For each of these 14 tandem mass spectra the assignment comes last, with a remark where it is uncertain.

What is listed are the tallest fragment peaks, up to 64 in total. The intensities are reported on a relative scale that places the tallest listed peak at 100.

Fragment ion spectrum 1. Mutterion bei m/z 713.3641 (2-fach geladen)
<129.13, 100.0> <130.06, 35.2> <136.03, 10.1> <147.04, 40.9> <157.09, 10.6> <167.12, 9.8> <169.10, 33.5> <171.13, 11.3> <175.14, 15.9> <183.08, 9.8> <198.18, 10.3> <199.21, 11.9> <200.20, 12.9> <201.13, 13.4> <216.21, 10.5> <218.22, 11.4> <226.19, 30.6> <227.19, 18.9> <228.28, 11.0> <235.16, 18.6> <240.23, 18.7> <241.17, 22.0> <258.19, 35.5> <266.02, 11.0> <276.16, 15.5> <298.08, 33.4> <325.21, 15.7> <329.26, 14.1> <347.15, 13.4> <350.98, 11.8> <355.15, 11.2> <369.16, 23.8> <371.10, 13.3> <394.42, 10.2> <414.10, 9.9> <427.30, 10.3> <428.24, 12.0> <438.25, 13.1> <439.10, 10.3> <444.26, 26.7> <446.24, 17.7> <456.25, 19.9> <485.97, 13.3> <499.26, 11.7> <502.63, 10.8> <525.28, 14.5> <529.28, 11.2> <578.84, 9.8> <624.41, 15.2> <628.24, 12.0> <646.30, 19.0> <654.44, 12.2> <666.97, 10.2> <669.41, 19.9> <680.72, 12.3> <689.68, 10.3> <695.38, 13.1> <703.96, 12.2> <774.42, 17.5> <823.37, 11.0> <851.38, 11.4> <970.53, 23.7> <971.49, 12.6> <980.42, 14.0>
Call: (-h2o)-EEQSPVKAEVAEK, probability 0.99
What each peak is: y1-H2O 129.13, y1 147.04, b3 369.16, y9 970.53, b2 241.17, b4 456.25, y6 646.30, y4 446.24, y7 774.42, y2 276.16, a5 525.28, b9 980.42, y3 347.15, y9 2+ 485.97, y9 iso1 971.49, b8 851.38, y10 2+ 529.28

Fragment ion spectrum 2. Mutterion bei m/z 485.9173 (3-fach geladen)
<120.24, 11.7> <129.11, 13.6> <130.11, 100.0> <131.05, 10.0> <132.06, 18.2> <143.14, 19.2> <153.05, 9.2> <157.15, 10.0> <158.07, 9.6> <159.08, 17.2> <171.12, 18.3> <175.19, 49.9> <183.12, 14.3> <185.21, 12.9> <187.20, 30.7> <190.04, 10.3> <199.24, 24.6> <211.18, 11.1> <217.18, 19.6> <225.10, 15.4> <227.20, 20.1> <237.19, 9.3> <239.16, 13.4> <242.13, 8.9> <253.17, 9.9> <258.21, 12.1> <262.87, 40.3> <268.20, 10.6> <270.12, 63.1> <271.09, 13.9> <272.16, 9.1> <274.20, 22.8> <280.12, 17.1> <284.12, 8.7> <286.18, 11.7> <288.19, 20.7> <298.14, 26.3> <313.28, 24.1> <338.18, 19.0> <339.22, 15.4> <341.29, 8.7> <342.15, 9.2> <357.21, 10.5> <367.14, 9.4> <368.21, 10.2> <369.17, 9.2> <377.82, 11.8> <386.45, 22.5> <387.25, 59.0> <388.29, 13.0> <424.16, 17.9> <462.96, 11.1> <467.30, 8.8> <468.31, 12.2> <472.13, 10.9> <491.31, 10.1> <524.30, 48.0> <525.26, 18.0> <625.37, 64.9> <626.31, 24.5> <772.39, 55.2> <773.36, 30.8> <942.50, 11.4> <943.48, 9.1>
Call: (-h2o)-EWTDGLFTHVLR, probability 0.99
What each peak is: y5 625.37, a2 270.12, y3 387.25, y6 772.39, y1 175.19, y4 524.30, y4 2+ 262.87, y6 iso1 773.36, b2 298.14, y5 iso1 626.31, y5 2+ 313.28, y2 288.19, y4 iso1 525.26, Imm-W 159.08, b2-H2O 280.12, y3 iso1 388.29, y8 942.50

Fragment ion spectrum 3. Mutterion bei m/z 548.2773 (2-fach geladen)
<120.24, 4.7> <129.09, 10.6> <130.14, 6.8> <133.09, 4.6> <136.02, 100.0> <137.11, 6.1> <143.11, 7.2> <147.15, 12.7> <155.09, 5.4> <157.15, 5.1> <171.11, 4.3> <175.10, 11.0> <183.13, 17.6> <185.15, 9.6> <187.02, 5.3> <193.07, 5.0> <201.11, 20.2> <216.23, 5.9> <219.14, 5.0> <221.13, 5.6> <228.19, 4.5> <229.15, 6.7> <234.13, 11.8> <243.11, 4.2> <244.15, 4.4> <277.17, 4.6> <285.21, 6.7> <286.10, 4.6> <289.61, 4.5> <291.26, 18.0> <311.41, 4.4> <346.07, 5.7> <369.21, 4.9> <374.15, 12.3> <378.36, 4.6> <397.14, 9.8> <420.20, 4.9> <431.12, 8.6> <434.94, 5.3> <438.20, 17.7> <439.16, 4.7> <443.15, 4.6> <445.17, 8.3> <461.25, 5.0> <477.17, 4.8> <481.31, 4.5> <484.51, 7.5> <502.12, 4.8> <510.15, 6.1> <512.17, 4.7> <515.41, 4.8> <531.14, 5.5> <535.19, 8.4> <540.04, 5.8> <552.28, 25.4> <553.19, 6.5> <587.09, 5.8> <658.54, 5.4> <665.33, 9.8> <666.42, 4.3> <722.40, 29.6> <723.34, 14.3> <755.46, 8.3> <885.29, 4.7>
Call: (-nh3)-QVYGLNFGSK, probability 0.99
What each peak is: Imm-Y 136.02, y7 722.40, y5 552.28, y3 291.26, y4 438.20, a2 183.13, y7 iso1 723.34, y1 147.15, b3 374.15, y2 234.13, y1-H2O 129.09, y6 665.33, b4 431.12, y5-NH3 535.19, y5 iso1 553.19, a3 346.07, b2-H2O 193.07, y4-H2O 420.20, y4 iso1 439.16, y6 iso1 666.42

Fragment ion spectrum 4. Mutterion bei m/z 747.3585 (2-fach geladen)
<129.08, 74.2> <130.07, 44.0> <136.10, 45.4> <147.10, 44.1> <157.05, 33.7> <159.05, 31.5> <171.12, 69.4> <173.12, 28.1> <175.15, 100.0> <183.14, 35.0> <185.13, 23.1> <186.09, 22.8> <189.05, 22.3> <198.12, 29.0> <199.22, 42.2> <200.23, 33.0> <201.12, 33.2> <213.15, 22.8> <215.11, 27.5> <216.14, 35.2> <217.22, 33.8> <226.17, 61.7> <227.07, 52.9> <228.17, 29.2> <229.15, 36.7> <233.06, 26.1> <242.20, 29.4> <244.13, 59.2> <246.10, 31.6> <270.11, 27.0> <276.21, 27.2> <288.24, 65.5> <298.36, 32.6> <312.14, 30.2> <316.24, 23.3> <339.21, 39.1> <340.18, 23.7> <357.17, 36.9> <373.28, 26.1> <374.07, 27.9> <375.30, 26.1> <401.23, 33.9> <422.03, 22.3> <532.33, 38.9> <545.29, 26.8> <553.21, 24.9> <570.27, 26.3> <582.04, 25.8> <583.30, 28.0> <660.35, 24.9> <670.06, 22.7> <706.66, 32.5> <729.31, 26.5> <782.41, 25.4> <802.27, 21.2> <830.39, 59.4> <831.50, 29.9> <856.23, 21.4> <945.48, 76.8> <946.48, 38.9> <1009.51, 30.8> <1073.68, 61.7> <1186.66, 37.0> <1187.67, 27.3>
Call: QDLQDM(ox)SQMILR, probability 0.99
What each peak is: y1 175.15, y2 288.24, b2-H2O 226.17, b2 244.13, b3-H2O 339.21, y4 532.33, b3 357.17, a2 216.14, y3 401.23, y1-H2O 157.05, y8 1009.51, b5-NH3 583.30, y2-H2O 270.11, b6-H2O 729.31, y5 660.35

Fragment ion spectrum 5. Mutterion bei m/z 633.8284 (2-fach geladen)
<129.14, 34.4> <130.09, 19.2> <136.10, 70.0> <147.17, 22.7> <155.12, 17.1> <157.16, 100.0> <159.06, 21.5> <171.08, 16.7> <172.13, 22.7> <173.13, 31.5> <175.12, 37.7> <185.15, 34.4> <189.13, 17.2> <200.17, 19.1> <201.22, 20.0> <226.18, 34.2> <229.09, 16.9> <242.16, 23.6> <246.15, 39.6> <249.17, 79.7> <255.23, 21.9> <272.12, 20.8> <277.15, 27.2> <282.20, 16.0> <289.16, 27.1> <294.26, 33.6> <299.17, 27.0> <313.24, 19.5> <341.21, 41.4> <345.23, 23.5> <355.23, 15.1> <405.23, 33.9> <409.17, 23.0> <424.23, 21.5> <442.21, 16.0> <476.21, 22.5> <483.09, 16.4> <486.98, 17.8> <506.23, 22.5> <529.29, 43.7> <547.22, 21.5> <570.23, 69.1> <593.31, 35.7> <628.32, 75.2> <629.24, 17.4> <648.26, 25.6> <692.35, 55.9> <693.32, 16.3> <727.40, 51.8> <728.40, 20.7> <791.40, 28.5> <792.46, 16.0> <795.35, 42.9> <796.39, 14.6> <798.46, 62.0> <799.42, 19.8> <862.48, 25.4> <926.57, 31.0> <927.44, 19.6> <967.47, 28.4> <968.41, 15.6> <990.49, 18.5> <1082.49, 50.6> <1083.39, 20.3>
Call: YLQAVVSSM(ox)PR, probability 0.99
What each peak is: y1-H2O 157.16, a2 249.17, y6 692.35, y1 175.12, y5 593.31, b3 405.23, y7 791.40, a9 967.47, b2 277.15, y8 862.48, y4 506.23, b4 476.21, y2 272.12, y9 990.49, y6 iso1 693.32, y7 iso1 792.46

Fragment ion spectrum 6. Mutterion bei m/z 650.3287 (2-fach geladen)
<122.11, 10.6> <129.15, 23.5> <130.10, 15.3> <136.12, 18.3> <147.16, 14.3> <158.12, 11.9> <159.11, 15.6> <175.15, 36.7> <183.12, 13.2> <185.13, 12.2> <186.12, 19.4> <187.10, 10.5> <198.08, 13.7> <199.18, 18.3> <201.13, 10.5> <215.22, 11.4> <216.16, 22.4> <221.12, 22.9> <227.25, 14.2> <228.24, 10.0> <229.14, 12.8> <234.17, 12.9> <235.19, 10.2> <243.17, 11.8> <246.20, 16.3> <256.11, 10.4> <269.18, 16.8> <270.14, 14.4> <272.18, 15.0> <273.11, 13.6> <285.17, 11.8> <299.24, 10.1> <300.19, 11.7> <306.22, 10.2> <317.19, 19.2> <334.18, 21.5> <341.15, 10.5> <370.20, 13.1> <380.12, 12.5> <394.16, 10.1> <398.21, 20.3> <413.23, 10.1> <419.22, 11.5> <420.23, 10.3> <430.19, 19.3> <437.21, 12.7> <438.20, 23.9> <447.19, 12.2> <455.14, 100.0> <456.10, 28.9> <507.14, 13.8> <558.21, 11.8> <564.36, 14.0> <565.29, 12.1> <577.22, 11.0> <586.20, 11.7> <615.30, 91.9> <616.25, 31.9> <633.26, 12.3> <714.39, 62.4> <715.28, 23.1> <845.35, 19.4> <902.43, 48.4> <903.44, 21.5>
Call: (-nh3)-QASQGMVGQLAAR, probability 0.99
What each peak is: b5 455.14, y6 615.30, y7 714.39, y9 902.43, y1 175.15, y6 iso1 616.25, b5 iso1 456.10, b5-NH3 438.20, y7 iso1 715.28, y9 iso1 903.44, b4 398.21, y8 845.35, y4 430.19, y3 317.19, y2 246.20, b2 183.12, a4 370.20, b5-H2O 437.21, b4-H2O 380.12, y5 558.21, b6 586.20, y4-NH3 413.23

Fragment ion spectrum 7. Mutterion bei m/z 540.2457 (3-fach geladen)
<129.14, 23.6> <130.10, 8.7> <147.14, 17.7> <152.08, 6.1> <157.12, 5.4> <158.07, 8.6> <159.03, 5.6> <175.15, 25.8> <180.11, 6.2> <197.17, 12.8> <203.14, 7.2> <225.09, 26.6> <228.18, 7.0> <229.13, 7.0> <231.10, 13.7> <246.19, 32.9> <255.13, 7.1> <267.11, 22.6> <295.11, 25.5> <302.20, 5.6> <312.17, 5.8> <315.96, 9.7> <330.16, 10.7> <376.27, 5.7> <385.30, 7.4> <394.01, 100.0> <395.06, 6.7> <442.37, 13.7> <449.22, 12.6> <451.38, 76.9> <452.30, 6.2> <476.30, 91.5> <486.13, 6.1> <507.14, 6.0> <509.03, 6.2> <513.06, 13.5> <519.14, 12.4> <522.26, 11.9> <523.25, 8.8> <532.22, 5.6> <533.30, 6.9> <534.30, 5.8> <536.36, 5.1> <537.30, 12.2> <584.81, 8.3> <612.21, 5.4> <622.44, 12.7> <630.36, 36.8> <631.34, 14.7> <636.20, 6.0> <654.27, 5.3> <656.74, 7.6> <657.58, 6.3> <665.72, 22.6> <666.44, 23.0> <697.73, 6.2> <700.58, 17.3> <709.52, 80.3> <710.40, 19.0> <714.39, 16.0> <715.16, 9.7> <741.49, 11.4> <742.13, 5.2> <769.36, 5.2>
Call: HSSGSM(ox)DDRPSISAR, probability 0.99
What each peak is: y7 2+ 394.01, y8 2+ 451.38, y6 630.36, y2 246.19, b2 225.09, y1 175.15, y6 iso1 631.34, a2 197.17, y14 2+ 741.49, y2-H2O 228.18, y5 533.30, y9 2+ 509.03, b3 312.17, y12 2+ 654.27

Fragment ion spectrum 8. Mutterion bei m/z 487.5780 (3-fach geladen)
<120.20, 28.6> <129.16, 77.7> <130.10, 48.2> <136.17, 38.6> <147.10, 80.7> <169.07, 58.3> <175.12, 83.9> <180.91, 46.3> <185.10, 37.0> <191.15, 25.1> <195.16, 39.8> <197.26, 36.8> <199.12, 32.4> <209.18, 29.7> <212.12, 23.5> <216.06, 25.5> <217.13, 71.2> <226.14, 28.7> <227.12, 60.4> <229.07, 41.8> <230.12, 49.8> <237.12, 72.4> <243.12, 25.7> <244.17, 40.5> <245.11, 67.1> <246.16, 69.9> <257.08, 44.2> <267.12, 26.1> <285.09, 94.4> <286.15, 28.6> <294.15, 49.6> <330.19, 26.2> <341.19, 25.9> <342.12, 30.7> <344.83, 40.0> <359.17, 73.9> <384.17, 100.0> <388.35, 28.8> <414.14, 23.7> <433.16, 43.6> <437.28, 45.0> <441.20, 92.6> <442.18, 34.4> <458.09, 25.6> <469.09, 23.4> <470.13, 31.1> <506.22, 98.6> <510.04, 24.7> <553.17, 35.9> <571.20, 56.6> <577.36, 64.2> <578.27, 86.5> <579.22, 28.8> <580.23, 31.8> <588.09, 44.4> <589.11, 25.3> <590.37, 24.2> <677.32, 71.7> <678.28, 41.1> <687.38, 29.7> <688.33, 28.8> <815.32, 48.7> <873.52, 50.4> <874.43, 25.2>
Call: (ac)-KMGNDVSVTPGSAR, probability 0.60; K(ac)MGNDVSVTPGSAR, probability 0.30
These differ only in where the modification sits.
What each peak is for the first candidate: y1 175.12, b3 359.17, b4 2+ 237.12, y2 246.16, y9 873.52, y9 2+ or b8 2+ 437.28, y12 2+ 580.23, y7 or b6 687.38, b3-H2O 341.19, y9 iso1 874.43

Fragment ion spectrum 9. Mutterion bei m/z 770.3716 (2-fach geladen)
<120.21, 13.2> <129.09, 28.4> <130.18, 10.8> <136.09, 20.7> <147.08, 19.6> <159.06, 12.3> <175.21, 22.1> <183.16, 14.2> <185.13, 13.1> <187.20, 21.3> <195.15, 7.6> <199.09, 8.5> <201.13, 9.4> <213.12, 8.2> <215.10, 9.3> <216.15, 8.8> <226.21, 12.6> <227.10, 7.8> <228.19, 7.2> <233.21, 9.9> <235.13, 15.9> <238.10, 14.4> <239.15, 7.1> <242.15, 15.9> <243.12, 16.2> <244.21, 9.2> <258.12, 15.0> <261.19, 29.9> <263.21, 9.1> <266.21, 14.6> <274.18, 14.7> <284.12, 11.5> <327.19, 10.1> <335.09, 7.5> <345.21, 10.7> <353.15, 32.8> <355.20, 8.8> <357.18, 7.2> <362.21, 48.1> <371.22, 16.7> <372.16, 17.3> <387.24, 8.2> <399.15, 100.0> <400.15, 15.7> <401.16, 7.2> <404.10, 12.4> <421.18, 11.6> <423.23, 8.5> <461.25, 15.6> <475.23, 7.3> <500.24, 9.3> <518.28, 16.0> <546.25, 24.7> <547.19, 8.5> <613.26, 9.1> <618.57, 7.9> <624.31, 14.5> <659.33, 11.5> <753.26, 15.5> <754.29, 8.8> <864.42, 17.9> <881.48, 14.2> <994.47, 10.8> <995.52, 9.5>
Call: (-nh3)-QTADFLQEYVTNK, probability 0.99
What each peak is: b4 399.15, y3 362.21, y2 261.19, y1-H2O 129.09, b5 546.25, Imm-Y 136.09, y1 147.08, y7-NH3 864.42, a4 371.22, y2-H2O 243.12, a5 518.28, b4 iso1 400.15, y4 461.25, y6 753.26, y5 624.31, y7 881.48, Imm-F 120.21, a2 185.13, b3 284.12, b6 659.33, y8 994.47, y3-NH3 345.21, y6 iso1 754.29, b5 iso1 547.19, b2 213.12, b2-H2O 195.15

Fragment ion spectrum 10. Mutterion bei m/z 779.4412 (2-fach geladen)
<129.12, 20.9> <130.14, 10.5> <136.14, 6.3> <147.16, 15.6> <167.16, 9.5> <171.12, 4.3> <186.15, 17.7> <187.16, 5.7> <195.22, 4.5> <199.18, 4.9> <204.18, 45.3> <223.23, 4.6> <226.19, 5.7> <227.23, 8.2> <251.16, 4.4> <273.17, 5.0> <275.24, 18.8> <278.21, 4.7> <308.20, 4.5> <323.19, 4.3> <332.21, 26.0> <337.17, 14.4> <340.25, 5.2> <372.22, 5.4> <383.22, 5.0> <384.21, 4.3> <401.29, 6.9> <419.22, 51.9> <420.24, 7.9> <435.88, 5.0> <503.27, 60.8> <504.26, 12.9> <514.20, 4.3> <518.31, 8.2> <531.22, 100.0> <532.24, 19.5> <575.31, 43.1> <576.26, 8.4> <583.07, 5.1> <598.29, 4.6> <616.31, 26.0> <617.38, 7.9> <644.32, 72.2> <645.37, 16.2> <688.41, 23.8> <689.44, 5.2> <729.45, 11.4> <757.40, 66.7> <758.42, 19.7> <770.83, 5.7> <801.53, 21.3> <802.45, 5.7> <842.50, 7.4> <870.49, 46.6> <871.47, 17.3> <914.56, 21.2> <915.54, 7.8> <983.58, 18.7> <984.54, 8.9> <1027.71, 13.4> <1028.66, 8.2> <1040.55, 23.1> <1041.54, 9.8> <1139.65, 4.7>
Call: (-nh3)-QPQGHLLLIGVSGAGK, probability 0.99
What each peak is: b5 531.22, b6 644.32, b7 757.40, a5 503.27, y5 419.22, b8 870.49, y2 204.18, y7 575.31, a6 616.31, y4 332.21, y8 688.41, b10 1040.55, y9 801.53, y10 914.56, y1-H2O 129.12, b7 iso1 758.42, b5 iso1 532.24, y3 275.24, b9 983.58, y2-H2O 186.15, b8 iso1 871.47, b6 iso1 645.37, y1 147.16, b3 337.17, y11 1027.71, a7 729.45, b10 iso1 1041.54, b9 iso1 984.54, y7 iso1 576.26, y6 518.31, y11 iso1 1028.66, y5 iso1 420.24, y10 iso1 915.54, a8 842.50, y9 iso1 802.45, y8 iso1 689.44, y12 2+ 583.07, b11 1139.65, b5-NH3 514.20

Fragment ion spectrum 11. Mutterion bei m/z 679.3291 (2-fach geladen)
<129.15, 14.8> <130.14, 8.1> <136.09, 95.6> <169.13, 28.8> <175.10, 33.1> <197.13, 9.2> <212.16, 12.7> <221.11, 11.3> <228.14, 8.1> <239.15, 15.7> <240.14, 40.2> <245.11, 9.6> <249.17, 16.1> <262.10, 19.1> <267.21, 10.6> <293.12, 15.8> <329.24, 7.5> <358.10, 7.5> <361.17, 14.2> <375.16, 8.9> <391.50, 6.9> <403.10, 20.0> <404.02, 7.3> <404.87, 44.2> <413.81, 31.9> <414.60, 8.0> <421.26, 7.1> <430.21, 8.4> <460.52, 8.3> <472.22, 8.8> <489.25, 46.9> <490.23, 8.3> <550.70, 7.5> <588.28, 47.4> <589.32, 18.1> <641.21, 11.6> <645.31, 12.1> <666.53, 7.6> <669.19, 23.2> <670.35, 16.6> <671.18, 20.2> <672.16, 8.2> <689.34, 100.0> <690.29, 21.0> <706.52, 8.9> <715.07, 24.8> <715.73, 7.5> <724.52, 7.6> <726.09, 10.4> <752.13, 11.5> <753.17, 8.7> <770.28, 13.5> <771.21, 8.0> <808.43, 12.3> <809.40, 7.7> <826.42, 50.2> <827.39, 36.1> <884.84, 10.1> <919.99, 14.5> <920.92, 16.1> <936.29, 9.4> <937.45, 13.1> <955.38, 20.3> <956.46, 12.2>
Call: (-nh3)-QQYEHTVQVSR, probability 0.99
What each peak is: y6 689.34, Imm-Y 136.09, y7 826.42, y5 588.28, y4 489.25, y7-H2O 2+ 404.87, b2 240.14, y1 175.10, y7 2+ 413.81, b5 669.19, y6 iso1 690.29, y8 955.38, b3 403.10, y2 262.10, y5 iso1 589.32, y3 361.17, b6 770.28, y8-H2O 937.45, y7-H2O 808.43, y8 iso1 956.46, a5 641.21, y2-NH3 245.11, a3 375.16, y4-NH3 472.22, y4 iso1 490.23, b6 iso1 771.21, y9-H2O 2+ 550.70, b3 iso1 404.02

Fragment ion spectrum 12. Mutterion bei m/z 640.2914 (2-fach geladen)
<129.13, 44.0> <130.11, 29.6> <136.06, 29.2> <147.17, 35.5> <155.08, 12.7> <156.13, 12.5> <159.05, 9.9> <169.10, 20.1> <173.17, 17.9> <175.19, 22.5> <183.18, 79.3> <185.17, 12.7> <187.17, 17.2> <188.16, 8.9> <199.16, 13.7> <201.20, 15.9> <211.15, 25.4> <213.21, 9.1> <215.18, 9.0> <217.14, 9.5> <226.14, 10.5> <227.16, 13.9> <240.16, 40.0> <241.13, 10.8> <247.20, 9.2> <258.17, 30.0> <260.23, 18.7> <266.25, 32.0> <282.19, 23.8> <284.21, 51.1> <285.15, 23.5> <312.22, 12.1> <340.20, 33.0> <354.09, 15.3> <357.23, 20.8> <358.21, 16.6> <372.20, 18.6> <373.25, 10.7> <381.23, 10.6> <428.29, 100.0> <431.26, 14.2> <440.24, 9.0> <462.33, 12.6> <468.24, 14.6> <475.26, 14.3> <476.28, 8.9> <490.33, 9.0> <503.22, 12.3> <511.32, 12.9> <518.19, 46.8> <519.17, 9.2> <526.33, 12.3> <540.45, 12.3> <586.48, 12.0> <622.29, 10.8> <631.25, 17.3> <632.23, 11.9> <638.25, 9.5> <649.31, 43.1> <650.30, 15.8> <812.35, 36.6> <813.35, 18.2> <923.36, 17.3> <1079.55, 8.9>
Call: (-nh3)-QVEQYMSFHK, probability 0.99
What each peak is: a2 183.18, y2 284.21, y4 518.19, y1-H2O 129.13, y5 649.31, y6 812.35, y1 147.17, b3 340.20, y2-H2O 266.25, Imm-Y 136.06, b2 211.15, y6 iso1 813.35, y5 iso1 650.30, b4 468.24, y3 431.26, a3 312.22, y4 iso1 519.17, a4 440.24

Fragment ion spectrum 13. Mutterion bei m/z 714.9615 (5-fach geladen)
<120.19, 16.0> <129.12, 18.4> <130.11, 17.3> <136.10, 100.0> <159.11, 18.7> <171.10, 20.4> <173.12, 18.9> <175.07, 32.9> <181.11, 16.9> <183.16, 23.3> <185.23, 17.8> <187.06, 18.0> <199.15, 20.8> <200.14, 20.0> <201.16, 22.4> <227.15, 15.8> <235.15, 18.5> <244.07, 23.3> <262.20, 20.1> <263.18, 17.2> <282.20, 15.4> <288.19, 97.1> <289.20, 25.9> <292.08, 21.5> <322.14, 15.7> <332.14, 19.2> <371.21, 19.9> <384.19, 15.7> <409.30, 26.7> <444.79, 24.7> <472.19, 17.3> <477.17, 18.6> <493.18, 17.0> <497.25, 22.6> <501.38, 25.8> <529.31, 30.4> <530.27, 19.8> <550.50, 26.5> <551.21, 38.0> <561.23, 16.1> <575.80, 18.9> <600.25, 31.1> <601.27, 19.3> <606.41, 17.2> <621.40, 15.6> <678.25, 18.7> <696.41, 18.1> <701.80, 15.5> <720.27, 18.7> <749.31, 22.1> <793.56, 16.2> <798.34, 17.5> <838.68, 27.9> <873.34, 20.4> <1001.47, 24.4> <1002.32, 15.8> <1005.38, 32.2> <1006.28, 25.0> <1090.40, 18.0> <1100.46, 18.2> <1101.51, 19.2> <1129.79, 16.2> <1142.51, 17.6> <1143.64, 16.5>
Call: DKHPELPLAVYQVSGEFAM(ox)LWHGAQAGAFDLR selected as M+1, probability 0.98
What each peak is: Imm-Y 136.10, y2 288.19, b10 2+ 551.21, y1 175.07, y10 1005.38, b7 2+ 409.30, b9 2+ 501.38, y10 iso1 1006.28, b9 1001.47, b2 244.07, y7 749.31, b6 720.27, y6 678.25, Imm-W 159.11, b12 2+ 696.41, y11 1142.51, b9 iso1 1002.32, y5 621.40

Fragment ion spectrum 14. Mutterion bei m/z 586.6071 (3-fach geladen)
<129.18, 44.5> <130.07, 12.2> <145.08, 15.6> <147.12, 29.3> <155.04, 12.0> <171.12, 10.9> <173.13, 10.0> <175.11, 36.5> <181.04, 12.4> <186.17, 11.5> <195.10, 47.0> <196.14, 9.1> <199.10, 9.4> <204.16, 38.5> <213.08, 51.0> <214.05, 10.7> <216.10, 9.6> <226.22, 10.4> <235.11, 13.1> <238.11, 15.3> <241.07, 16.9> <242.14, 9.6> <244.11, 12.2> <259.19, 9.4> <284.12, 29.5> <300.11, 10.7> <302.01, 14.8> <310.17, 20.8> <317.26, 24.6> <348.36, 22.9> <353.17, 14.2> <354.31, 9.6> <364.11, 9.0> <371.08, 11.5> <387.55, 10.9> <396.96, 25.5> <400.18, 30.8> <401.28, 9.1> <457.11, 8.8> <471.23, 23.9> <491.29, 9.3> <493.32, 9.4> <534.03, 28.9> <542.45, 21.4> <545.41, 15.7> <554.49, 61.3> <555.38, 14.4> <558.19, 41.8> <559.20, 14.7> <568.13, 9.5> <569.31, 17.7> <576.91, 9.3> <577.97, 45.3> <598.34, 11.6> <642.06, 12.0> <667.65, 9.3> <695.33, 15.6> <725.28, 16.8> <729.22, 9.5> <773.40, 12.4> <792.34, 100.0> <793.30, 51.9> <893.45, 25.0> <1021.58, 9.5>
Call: (ac)-STASSSSSQTPHSAPQR, probability 0.99
What each peak is: y7 792.34, y10 2+ 554.49, y7 iso1 793.30, b2-H2O 213.08, b4 2+ 195.10, y5 558.19, y1 175.11, y3 400.18, b3-H2O 284.12, y8 893.45, y4 471.23, y6 2+ 348.36, y6 695.33, b3 302.01, y5 iso1 559.20, y12 2+ 642.06, y11 2+ 598.34, b4-H2O 371.08, y9 1021.58, y3 iso1 401.28

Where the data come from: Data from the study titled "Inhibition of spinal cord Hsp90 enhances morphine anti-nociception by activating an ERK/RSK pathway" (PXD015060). Sample source (organism): Mus musculus. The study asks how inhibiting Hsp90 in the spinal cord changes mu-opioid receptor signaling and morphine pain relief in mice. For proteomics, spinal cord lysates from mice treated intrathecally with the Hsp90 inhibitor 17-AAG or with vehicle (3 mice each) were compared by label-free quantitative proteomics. Spectra were acquired on Orbitrap Fusion Lumos. Fragment masses are of low resolution, good to about 0.5 m/z.